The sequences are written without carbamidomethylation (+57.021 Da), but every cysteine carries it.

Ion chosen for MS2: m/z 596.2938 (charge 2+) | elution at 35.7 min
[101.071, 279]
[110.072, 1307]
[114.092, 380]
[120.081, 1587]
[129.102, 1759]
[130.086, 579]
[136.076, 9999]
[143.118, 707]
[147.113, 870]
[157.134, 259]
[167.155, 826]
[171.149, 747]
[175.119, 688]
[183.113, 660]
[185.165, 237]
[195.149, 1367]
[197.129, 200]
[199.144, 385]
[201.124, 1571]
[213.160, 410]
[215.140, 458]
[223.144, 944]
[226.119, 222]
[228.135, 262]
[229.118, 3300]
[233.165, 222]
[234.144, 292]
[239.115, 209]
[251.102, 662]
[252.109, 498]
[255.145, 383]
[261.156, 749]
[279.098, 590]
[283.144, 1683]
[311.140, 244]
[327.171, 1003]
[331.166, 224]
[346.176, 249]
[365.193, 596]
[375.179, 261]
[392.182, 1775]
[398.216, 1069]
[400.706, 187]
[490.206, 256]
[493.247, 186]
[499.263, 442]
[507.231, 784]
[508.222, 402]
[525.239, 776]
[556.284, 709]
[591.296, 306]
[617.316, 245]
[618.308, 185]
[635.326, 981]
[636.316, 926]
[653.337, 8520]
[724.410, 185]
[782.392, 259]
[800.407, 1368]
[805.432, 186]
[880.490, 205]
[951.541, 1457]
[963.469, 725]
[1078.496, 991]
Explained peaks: 147.113: y1 | 261.156: y2 | 398.216: y3 | 499.263: y4 | 556.284: y5 | 653.337: y6 | 327.171: y6^2 | 800.407: y7 | 400.706: y7^2 | 963.469: y8 | 1078.496: y9 | 229.118: b2 | 392.182: b3 | 129.102: y1-H2O | 130.086: y1-NH3 | 635.326: y6-H2O | 636.316: y6-NH3 | 782.392: y7-H2O | 201.124: a2 | 239.115: int. TH | 251.102: int. DY-CO | 252.109: int. HN | 279.098: int. DY | 283.144: int. YF-CO | 311.140: int. YF | 507.231: int. PGTHN | 110.072: H immonium | 120.081: F immonium | 136.076: Y immonium
Ranking:
1) IDYFPGTHNK: 99%
Modifications: none
Error: +0.9 ppm
Neutral mass: 1190.573 Da
Residues the ladder does not order: none

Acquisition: The sample comes from Homo sapiens. Recorded for this sample: material: liver tissue; method: LC-MS/MS, Q Exactive HF. Fragmentation type: HCD.